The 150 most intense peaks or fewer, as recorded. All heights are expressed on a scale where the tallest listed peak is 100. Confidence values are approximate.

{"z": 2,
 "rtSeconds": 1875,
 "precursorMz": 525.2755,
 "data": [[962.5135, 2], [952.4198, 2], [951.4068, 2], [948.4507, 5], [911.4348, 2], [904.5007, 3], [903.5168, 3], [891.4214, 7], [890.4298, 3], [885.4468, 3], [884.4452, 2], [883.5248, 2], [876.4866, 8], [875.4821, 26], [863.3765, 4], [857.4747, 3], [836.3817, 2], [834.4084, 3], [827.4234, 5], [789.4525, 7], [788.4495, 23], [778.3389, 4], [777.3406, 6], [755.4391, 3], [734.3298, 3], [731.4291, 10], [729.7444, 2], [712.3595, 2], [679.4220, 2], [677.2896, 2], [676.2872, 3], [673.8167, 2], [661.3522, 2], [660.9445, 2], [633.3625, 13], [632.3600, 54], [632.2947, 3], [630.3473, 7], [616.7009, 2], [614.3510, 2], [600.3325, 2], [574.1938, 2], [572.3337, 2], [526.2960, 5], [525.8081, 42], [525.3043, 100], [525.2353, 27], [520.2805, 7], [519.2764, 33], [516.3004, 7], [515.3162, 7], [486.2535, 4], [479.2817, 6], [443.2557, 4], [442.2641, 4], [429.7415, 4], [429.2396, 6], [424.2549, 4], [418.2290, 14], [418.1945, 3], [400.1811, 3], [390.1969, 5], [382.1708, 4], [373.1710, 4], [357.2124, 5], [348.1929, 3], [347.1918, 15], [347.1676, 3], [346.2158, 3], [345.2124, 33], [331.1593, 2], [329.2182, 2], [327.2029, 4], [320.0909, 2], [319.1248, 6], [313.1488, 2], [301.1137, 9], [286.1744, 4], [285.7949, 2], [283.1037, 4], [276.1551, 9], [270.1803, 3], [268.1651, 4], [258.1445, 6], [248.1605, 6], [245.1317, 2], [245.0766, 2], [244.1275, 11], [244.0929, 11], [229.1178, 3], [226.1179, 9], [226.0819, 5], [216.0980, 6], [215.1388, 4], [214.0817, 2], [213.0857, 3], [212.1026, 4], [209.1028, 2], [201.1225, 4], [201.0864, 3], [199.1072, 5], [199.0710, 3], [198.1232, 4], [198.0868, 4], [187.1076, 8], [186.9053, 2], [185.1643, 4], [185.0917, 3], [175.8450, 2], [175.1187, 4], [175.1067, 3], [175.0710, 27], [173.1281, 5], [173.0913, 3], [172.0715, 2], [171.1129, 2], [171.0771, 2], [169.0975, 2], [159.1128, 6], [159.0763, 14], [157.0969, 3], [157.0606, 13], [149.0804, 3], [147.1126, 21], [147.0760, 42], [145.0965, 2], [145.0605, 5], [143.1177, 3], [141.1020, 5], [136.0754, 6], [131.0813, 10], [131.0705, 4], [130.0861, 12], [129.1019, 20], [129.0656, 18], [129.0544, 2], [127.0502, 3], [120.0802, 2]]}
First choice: SSSGVITAAEK
Confidence: very strong, 99%
PTMs: none
Elemental formula: C43H76N12O18
Calculated monoisotopic mass: 1048.5401 Da
Matched intensity: 48%
Bond coverage: 10 of 10
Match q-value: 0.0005
Observed mass: 1048.536 Da
Order not shown by the fragments: none
Annotation: 127.0502: internal SG-H2O, 129.1019: y1-H2O+, 130.0861: y1-NH3+, 145.0605: internal SG, 145.0965: internal TA-CO, 147.0760: a2+, 147.1126: y1+, 157.0606: b2-H2O+, 157.0969: internal GV, 173.0913: internal TA, 175.0710: b2+, 201.0864: internal AE, 215.1388: internal IT, 226.1179: internal SGV-H2O, 244.0929: b3-H2O+, 244.1275: internal SGV, 245.1317: internal SGV isotope, 258.1445: y2-H2O+, 268.1651: internal ITA-H2O, 270.1803: internal GVI, 276.1551: y2+, 286.1744: internal ITA, 301.1137: b4-H2O+, 319.1248: b4+, 331.1593: internal SSGV, 347.1918: y3+, 348.1929: y3+ isotope, 357.2124: y7-H2O++, 373.1710: internal TAAE, 390.1969: a5+, 400.1811: b5-H2O+, 418.1945: b5+, 418.2290: y4+, 429.2396: y9-H2O++, 429.7415: y9-H2O++ isotope, 519.2764: y5+, 520.2805: y5+ isotope, 614.3510: y6-H2O+, 632.3600: y6+, 633.3625: y6+ isotope, 731.4291: y7+, 788.4495: y8+, 789.4525: y8+ isotope, 857.4747: y9-H2O+, 875.4821: y9+, 876.4866: y9+ isotope, 962.5135: y10+

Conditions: Derived from Marchantia polymorpha. The protease here was trypsin. Note that the data were acquired on Orbitrap Exploris 480 with HCD fragmentation.